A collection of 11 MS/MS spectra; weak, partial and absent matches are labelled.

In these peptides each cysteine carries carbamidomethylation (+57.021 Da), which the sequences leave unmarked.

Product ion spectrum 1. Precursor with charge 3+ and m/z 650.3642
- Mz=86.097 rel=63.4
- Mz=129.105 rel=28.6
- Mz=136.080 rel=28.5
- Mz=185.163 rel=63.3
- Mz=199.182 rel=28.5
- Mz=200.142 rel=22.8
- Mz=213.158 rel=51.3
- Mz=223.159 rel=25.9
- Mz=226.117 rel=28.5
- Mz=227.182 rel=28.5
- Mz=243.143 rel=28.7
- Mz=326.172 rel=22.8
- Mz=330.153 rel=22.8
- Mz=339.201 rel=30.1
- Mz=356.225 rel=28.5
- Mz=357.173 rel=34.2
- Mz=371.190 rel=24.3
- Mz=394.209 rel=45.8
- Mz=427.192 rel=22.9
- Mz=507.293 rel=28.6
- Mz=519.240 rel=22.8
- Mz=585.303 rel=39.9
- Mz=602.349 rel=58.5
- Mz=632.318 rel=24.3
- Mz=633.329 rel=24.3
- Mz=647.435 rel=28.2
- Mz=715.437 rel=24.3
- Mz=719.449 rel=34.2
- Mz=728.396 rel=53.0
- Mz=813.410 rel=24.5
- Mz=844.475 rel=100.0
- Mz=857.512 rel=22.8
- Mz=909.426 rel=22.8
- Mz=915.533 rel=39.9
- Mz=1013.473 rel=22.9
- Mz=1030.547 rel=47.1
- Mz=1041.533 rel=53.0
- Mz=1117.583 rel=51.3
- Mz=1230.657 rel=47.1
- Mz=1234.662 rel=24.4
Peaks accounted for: 86.097 = imm L/I, 185.163 = a2, 213.158 = b2, 226.117 = internal PQ, 339.201 = internal PQI, 371.190 = internal ELQ, 394.209 = internal PAPQ, 507.293 = internal PAPQI, 602.349 = y5, 715.437 = y6, 719.449 = b7, 728.396 = y13^2, 844.475 = y7, 1030.547 = y9, 1117.583 = y10, 1230.657 = y11, 1234.662 = b12
Sequences that fit:
1. LVLPAPQISDAELQEVVK (prob. 90%)
Calculated monoisotopic mass: 1948.0881 Da
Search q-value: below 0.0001
From protein: Cell division cycle 5-like protein (CDC5L, Q99459)
Residues: 295-312
Residues whose order the peaks leave open: L1-V2, L3-A5, P6-Q7, D10-A11, Q14-K18

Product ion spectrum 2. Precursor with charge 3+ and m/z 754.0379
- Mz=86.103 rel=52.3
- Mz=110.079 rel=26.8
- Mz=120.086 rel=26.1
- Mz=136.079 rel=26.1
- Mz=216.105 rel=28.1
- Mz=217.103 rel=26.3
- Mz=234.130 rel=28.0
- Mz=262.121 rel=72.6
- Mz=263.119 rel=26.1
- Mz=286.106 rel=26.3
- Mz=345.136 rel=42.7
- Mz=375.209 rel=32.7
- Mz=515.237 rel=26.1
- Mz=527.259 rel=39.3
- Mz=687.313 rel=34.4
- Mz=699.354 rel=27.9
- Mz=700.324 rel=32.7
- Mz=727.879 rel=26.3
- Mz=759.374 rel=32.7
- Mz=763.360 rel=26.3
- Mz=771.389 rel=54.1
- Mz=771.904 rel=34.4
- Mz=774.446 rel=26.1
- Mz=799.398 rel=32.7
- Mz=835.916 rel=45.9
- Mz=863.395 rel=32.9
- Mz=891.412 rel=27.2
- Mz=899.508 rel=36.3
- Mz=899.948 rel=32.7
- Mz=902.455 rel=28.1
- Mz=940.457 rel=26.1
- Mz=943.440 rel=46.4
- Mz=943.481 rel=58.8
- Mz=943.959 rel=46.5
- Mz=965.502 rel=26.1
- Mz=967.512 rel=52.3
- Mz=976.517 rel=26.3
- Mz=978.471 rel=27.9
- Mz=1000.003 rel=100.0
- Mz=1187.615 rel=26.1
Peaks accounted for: 262.121 = b2, 375.209 = b3, 943.481 = y17^2, 1000.003 = b18^2
Sequences that fit:
1. NFLPGSGTEVIELCRPLDSR (prob. 60%)

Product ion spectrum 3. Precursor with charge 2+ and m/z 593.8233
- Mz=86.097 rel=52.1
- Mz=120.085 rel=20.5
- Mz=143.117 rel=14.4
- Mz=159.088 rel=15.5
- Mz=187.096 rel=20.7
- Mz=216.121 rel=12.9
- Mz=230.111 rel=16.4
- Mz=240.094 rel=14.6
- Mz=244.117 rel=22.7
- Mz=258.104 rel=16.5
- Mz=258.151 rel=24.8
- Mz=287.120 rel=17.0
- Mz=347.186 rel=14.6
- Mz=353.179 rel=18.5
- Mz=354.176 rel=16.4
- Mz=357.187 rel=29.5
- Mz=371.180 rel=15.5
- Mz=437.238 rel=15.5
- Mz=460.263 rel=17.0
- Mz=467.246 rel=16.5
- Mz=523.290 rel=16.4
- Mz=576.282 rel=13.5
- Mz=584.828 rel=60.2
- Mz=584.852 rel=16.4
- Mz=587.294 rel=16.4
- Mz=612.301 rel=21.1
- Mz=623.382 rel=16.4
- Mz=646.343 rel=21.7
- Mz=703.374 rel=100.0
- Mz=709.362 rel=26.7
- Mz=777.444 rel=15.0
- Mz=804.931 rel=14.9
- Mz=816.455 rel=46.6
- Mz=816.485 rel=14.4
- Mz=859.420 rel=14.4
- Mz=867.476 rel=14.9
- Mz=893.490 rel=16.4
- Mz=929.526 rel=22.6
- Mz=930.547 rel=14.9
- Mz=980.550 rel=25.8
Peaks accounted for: 86.097 = imm L/I, 159.088 = imm W, 230.111 = a2, 240.094 = b2-H2O, 258.104 = b2, 347.186 = y3, 353.179 = b3-H2O, 357.187 = internal LGW, 371.180 = b3, 460.263 = y4, 467.246 = b4-NH3, 646.343 = y5, 703.374 = y6, 709.362 = b6-H2O, 816.455 = y7, 929.526 = y8
Sequences that fit:
1. QELLGWLAEK (prob. 99%)
Calculated monoisotopic mass: 1185.6394 Da
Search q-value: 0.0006
From protein: Cytoskeleton-associated protein 5 (CKAP5, Q14008)
Residues: 996-1005
Residues whose order the peaks leave open: Q1-E2, A8-K10

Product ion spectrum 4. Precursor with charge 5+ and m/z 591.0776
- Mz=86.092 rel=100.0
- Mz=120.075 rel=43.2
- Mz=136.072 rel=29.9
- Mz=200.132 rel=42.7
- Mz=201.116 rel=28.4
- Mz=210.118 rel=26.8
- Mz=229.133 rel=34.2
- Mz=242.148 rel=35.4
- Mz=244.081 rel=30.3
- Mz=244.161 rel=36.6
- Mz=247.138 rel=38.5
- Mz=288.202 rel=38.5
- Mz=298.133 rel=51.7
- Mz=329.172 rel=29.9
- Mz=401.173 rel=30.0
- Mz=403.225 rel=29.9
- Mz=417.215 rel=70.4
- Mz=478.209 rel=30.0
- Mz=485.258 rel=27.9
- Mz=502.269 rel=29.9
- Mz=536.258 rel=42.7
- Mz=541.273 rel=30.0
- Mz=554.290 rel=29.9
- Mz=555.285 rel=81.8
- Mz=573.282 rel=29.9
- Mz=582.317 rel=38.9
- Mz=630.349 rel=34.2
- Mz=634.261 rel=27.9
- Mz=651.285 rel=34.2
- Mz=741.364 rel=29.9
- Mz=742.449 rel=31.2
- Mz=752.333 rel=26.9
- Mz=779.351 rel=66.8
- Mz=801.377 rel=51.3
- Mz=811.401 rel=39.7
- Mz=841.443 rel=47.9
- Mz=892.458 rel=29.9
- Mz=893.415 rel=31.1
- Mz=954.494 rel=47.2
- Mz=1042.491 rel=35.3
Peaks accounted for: 417.215 = y4, 502.269 = internal PGLYA, 536.258 = b5, 554.290 = y5, 573.282 = b11^2, 634.261 = b6-NH3, 651.285 = b6, 779.351 = b7, 1042.491 = y10
Sequences that fit:
1. HVNGQDQIVPGLYACGEAACASVHGANR (prob. 90%)
Calculated monoisotopic mass: 2950.3563 Da
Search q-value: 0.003
From protein: Succinate dehydrogenase [ubiquinone] flavoprotein subunit, mitochondrial (SDHA, P31040)
Residues: 424-451
Residues whose order the peaks leave open: H1-Q5, I8-G11, L12-A18, A19-V23, G25-R28

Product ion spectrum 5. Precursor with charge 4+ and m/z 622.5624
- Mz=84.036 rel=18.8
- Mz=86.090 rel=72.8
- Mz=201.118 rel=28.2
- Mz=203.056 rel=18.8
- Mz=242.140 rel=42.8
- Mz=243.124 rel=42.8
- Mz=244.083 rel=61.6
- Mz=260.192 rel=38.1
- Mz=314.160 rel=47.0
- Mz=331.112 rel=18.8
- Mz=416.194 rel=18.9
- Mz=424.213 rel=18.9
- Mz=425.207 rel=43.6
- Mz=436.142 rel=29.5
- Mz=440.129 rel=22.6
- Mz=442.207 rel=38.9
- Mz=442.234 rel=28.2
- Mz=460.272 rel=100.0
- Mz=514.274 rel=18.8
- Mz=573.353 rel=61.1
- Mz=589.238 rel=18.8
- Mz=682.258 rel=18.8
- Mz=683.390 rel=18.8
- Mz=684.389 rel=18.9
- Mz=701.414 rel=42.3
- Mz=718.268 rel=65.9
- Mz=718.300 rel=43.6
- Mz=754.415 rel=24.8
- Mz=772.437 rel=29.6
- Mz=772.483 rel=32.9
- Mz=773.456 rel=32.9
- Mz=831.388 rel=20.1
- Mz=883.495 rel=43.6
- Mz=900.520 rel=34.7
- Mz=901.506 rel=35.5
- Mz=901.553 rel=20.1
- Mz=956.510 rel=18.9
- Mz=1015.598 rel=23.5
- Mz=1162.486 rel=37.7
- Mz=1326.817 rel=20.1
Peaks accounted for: 460.272 = y4, 573.353 = y5, 684.389 = y6-NH3, 701.414 = y6, 718.300 = b7, 831.388 = b8, 883.495 = y8-NH3, 900.520 = y8
Sequences that fit:
1. LEGDSTDLSDQIAELQAQIAELK (prob. 90%)
Calculated monoisotopic mass: 2486.2388 Da
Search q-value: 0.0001
From protein: Myosin-9 (MYH9, P35579)
Residues: 1053-1075
Residues whose order the peaks leave open: L1-D7, S9-L15, Q16-A17, A20-K23

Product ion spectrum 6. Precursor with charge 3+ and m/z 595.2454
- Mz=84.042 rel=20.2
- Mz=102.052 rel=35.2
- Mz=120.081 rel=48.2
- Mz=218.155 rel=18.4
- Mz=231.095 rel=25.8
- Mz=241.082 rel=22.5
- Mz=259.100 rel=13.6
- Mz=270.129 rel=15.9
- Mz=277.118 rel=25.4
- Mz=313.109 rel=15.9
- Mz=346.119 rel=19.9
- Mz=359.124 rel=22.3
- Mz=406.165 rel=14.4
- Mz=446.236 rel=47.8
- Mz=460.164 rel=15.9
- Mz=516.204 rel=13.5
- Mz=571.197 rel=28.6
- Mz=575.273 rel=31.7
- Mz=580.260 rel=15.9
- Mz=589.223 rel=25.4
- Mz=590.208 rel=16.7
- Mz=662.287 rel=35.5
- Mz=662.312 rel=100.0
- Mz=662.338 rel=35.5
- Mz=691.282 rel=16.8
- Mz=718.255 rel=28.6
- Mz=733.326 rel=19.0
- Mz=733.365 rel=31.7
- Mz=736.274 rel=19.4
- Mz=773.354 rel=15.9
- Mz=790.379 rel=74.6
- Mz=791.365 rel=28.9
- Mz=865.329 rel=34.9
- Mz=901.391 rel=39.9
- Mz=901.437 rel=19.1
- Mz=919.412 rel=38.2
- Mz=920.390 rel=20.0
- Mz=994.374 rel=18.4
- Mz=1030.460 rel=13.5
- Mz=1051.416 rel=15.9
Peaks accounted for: 120.081 = imm F, 231.095 = b2, 277.118 = internal EF, 346.119 = b3, 446.236 = y4, 460.164 = b5, 571.197 = b6-H2O, 575.273 = y5, 662.312 = y6, 718.255 = b7-H2O, 736.274 = b7, 773.354 = y8-NH3, 790.379 = y8, 865.329 = b8, 901.391 = y9-H2O, 919.412 = y9, 994.374 = b9, 1030.460 = y10-H2O
Sequences that fit:
1. TEDGGEFEEGASENNAK (prob. 99%)
Calculated monoisotopic mass: 1782.7180 Da
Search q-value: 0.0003
From protein: 17S U2 SnRNP complex component HTATSF1 (HTATSF1, O43719)
Residues: 434-450
Residues whose order the peaks leave open: T1-E2, E6-F7, G10-A11, N14-K17

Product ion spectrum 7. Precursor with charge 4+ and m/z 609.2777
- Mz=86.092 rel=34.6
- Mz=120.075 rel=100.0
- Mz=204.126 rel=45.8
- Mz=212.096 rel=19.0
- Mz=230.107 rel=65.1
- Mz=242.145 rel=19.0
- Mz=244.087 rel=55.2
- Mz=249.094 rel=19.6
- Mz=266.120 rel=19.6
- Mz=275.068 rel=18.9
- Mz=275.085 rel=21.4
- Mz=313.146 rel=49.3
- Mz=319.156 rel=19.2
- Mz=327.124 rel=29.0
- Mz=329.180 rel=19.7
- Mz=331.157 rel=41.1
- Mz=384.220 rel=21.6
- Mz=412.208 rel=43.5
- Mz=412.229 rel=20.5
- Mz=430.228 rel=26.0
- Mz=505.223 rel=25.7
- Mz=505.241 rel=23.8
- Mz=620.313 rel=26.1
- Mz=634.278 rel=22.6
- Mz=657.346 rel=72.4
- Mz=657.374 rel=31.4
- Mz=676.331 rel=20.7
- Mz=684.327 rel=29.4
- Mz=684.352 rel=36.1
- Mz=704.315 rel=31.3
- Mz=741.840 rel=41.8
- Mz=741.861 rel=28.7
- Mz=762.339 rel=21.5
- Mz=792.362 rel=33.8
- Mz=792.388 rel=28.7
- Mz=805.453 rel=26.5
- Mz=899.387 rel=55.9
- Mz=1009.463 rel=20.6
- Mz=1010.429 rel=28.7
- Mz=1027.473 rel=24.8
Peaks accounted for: 313.146 = b3-H2O, 319.156 = y3, 329.180 = internal QTV, 331.157 = b3, 430.228 = b4, 505.223 = y8-H2O^2, 505.241 = y4, 620.313 = y10^2, 634.278 = y5, 684.327 = y12^2, 704.315 = b6, 741.861 = y13^2, 762.339 = y6, 792.388 = y14^2, 899.387 = y7, 1009.463 = y8-H2O, 1010.429 = y8-NH3, 1027.473 = y8
Sequences that fit:
1. TQTVCNFTDGALVQHQEWDGK (prob. 99%)
Calculated monoisotopic mass: 2433.1019 Da
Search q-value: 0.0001
Residues whose order the peaks leave open: T1-T3, C5-N6, G10-A11, L12-V13, D19-K21

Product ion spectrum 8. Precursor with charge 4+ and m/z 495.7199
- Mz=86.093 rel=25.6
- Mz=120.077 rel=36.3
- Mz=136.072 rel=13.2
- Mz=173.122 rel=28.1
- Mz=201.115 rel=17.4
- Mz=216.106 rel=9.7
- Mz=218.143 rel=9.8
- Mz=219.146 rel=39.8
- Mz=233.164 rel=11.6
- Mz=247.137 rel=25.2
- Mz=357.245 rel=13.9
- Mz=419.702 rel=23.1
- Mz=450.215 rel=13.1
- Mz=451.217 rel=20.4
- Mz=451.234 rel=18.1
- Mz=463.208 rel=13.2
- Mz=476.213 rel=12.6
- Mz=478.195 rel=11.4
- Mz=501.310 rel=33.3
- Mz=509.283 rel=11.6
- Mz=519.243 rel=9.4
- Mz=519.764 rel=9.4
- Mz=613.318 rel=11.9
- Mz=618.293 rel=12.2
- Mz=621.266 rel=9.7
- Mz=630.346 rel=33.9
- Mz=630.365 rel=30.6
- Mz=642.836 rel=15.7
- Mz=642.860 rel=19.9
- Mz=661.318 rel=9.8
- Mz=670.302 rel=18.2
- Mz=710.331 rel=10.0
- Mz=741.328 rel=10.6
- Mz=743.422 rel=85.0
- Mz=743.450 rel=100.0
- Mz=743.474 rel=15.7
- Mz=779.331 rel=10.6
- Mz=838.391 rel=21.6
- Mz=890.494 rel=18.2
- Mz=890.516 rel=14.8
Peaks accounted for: 419.702 = y8^2, 519.764 = y10^2, 670.302 = y13^2, 838.391 = y8
Sequences that fit:
1. FSGWYDADLSPAGHEEAK (prob. 60%)

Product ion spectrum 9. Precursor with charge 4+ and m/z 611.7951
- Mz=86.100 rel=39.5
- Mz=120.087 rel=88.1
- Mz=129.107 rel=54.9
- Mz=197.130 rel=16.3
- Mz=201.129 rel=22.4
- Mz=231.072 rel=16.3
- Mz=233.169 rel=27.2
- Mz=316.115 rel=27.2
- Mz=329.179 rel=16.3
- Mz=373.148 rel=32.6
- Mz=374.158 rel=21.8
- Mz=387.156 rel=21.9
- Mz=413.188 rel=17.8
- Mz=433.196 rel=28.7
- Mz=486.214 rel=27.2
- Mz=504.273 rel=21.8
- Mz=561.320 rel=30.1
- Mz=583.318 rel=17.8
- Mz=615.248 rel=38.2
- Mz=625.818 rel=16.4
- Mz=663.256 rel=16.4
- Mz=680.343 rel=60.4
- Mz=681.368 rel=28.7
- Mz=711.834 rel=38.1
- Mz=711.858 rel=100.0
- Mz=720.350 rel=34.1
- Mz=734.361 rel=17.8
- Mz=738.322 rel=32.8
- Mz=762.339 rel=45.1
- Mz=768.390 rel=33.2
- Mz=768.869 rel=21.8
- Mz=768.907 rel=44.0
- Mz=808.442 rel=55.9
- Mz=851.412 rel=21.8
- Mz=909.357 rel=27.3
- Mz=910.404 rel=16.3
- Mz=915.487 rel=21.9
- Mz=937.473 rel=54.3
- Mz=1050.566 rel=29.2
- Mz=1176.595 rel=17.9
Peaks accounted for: 86.100 = imm L/I, 316.115 = internal DEA, 387.156 = b4, 561.320 = y10^2, 583.318 = y5, 711.858 = y13^2, 762.339 = b7, 768.390 = y14^2, 808.442 = y7, 915.487 = y16^2, 1050.566 = y9
Sequences that fit:
1. GVDDLDFFIGDEAIEKPTYATK (prob. 90%)
Calculated monoisotopic mass: 2443.1795 Da
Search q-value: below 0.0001
From protein: Actin-related protein 3 (ACTR3, P61158)
Residues: 54-75
Residues whose order the peaks leave open: G1-D4, L5-D6, G10-E12, I14-E15, K16-P17, T18-K22

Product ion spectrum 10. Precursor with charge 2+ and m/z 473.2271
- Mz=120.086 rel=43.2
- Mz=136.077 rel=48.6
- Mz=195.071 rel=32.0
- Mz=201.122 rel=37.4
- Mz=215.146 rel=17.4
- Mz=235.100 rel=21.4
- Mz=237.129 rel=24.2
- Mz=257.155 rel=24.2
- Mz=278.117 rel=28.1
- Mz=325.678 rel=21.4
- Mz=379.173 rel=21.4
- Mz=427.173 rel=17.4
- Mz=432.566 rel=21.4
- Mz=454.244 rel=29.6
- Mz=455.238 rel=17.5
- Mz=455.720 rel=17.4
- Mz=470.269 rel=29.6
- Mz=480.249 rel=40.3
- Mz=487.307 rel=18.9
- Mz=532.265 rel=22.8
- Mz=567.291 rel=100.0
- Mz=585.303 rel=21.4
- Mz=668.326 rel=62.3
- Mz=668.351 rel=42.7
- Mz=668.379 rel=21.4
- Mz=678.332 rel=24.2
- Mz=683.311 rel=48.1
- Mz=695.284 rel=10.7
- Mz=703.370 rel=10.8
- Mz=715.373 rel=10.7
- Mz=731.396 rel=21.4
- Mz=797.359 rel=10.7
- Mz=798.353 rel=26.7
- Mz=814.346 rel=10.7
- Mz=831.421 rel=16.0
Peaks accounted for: 136.077 = imm Y, 278.117 = b3, 480.249 = y4, 567.291 = y5, 668.326 = y6
Sequences that fit:
1. GGYTSGTFR (prob. 50%)

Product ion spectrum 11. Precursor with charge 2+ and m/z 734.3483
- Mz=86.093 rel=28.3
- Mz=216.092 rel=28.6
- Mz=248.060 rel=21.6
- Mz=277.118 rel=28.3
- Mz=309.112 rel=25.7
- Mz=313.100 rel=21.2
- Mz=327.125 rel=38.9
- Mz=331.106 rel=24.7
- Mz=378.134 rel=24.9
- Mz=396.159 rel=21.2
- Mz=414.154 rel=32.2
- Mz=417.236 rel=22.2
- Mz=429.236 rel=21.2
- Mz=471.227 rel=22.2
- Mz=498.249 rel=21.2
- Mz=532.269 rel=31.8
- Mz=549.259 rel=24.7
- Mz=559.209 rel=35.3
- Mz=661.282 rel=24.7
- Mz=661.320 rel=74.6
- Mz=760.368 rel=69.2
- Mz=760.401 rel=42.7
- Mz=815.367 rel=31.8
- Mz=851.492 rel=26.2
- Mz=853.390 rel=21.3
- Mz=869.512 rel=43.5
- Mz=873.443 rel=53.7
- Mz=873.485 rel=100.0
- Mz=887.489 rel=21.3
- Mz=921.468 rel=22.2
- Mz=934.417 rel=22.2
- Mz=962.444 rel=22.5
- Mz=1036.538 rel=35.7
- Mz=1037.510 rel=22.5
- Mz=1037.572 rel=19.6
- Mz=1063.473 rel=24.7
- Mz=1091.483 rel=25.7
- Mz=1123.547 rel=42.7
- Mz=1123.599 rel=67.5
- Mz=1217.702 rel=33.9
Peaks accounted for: 327.125 = b3-H2O, 414.154 = b4-H2O, 532.269 = y4, 661.320 = y5, 760.401 = y6, 873.485 = y7, 1036.538 = y8, 1123.547 = y9
Sequences that fit:
1. ESQSYLVEDLER (prob. 85%)
Calculated monoisotopic mass: 1466.6889 Da
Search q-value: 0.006
From protein: Apoptosis-associated speck-like protein containing a CARD (PYCARD, Q9ULZ3)
Residues: 183-194
Residues whose order the peaks leave open: E1-Q3, D9-R12

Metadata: This one is from Homo sapiens. enzyme=trypsin. Measurements were performed with TripleTOF 5600 as the instrument.